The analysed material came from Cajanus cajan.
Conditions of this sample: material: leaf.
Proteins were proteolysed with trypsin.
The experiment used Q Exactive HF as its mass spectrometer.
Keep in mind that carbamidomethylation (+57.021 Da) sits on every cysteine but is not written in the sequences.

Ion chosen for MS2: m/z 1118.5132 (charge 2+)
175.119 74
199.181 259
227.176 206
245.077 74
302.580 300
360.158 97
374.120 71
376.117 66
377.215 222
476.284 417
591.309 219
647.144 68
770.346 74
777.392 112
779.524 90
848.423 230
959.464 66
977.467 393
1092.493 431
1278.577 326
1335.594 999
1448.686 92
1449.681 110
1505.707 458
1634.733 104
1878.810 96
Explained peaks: y1 +R (175.12), y3 +TT (377.22), y4 +V (476.28), y5 +D (591.31), y6 +W (777.39), y7 +A (848.42), y8 +E (977.47), y9 +D (1092.49), y10 +W (1278.58), y11 +G (1335.59), y12 +L (1448.69), y13 +G (1505.71), y14 +E (1634.73), y16 +DE (1878.81), b2 +LL (227.18), y8-H2O (959.46), b7-H2O (770.35), a2 (199.18), internal DE (245.08), internal LMD (360.16), internal DEE (374.12), internal MDE (376.12), y12 M+1 (1449.68)
Peptide matches:
1) LLMDEEGLGWDEAWDVTTR, probability 0.99
PTMs: none | Chemical formula: C98H146N24O34S | Theoretical neutral mass: 2235.0154 Da | Precursor mass error: -1.6 ppm | Bond coverage: 15 of 18 | Source protein: Alpha-1,4 glucan phosphorylase (KK1_015613, A0A151SZD7) | Protein positions: 355-373 | Protein's organism: Cajanus cajan | Observed mass: 2235.012 Da | Order not shown by the fragments: D4-E5